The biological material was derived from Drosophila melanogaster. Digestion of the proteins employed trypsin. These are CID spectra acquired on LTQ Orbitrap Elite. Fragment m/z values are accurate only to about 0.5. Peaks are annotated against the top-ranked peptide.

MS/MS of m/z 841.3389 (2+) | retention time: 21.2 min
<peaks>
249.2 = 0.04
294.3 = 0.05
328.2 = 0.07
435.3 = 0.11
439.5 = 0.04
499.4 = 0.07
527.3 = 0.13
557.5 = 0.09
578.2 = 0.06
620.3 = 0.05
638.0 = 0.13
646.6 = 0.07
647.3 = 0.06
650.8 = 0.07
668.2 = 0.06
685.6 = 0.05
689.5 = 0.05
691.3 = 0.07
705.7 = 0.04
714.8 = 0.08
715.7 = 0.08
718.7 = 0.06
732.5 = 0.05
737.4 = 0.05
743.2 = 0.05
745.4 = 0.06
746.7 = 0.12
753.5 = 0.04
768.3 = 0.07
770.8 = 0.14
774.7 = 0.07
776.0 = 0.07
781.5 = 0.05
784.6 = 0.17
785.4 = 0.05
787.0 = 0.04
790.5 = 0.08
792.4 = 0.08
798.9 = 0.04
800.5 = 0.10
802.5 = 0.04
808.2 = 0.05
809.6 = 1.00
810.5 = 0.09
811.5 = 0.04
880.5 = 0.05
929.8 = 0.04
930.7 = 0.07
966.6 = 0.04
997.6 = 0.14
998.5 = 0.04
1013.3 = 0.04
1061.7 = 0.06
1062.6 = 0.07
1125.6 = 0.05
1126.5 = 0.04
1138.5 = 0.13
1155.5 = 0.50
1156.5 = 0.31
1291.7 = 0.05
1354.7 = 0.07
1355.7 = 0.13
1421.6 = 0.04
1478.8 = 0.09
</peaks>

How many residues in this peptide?
Its length is 14 residues.

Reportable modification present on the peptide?
Yes - oxidation on M2.

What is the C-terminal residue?
Aspartate (D)

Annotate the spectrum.
  328.2 y3
  557.5 y5
  800.5 y7
  1155.5 y10
  1421.6 y12
  527.3 b4
  753.5 b6
  997.6 b8
  1125.6 b9
  1354.7 b11
  746.7 b12^2+
  1138.5 y10-NH3
  638.0 y11-H2O^2+
  499.4 a4
  998.5 b8 M+1
  1126.5 b9 M+1
  1156.5 y10 M+1

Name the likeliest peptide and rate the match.
IM(ox)EHPEEDQTQHGD
Assignment confidence: 0.99

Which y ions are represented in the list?
y3, y5, y7, y10 and y12.